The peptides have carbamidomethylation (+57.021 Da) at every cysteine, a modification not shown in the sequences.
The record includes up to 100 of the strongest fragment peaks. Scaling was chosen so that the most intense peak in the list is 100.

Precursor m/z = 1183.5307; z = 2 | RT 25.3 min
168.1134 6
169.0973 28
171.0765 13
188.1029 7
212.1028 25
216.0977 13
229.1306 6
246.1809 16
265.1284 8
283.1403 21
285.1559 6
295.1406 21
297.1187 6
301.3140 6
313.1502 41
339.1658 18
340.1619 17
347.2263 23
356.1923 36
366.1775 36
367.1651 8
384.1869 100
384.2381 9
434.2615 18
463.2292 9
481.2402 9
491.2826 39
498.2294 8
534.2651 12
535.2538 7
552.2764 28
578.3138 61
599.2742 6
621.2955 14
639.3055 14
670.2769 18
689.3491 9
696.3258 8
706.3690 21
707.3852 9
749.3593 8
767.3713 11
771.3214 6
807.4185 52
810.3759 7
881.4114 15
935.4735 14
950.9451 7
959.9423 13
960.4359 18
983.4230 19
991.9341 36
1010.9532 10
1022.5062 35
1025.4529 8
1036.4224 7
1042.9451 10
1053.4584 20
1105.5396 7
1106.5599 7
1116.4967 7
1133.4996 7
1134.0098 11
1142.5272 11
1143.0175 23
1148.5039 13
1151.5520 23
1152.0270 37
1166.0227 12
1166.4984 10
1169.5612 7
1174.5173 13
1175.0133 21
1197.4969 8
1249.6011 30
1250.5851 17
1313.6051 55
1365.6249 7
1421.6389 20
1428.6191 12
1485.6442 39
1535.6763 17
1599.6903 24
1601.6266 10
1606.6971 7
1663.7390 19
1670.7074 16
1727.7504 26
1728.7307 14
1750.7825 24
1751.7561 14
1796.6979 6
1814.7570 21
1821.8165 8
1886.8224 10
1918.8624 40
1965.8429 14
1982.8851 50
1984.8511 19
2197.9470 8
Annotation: b4 at 384.1869, y6 at 578.3138, y13 at 1313.6051, y8 at 807.4185, y21 at 1982.8851, internal PNT at 313.1502, y21-CH4SO at 1918.8624, y15 at 1485.6442, y5 at 491.2826, b4-H2O at 366.1775, y21(2+) at 991.9341, a4 at 356.1923, y10 at 1022.5062, y13-CH4SO at 1249.6011, b6 at 552.2764, b2 at 169.0973, y18 at 1727.7504, internal PN at 212.1028, y19-CH4SO at 1750.7825, y16 at 1599.6903, y3 at 347.2263, y11-H2O at 1151.5520, precursor-NH3(2+) at 1175.0133, internal PNT-H2O at 295.1406, b3 at 283.1403, y19 at 1814.7570, y7 at 706.3690, y15-CH4SO at 1421.6389, b12 at 1053.4584, y21-NH3(2+) at 983.4230, y18-CH4SO at 1663.7390, y21-CH4SO(2+) iso1 at 960.4359, y4 at 434.2615, y17 at 1670.7074, y2 at 246.1809, b10 at 881.4114, y9 at 935.4735, b7-H2O at 621.2955, b7 at 639.3055, y21-NH3 at 1965.8429, y21-CH4SO(2+) at 959.9423, internal NT at 216.0977, precursor-H2O(2+) at 1174.5173, b6-H2O at 534.2651, y14 at 1428.6191, b9 at 767.3713, y7-NH3 at 689.3491, b5-H2O at 463.2292, b5 at 481.2402, b3-H2O at 265.1284, b14 at 1197.4969, internal PASGAN at 498.2294, y23 at 2197.9470, b9-H2O at 749.3593, b4-NH3 at 367.1651, y20-CH4SO at 1821.8165, b8 at 696.3258, internal NT-CO at 188.1029, b6-NH3 at 535.2538, b12-NH3 at 1036.4224, y11 at 1169.5612, y11-CH4SO at 1105.5396
Potential peptides: {"APNTPASGANGDGSM(+15.99)SQTQSGSTVK": "99%"}
PTMs: oxidation on M15
Chemical formula: C92H152N30O41S
Backbone bonds with an ion: 21 of 24
Protein: Protease 1 (P15636)
Position in protein: 287-311
Taxon: Achromobacter lyticus
Neutral mass: 2365.047 Da

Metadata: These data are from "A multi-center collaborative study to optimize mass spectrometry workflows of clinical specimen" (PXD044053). The sample analysed here came from Homo sapiens. The digest was prepared with trypsin. The spectra were recorded with HCD fragmentation.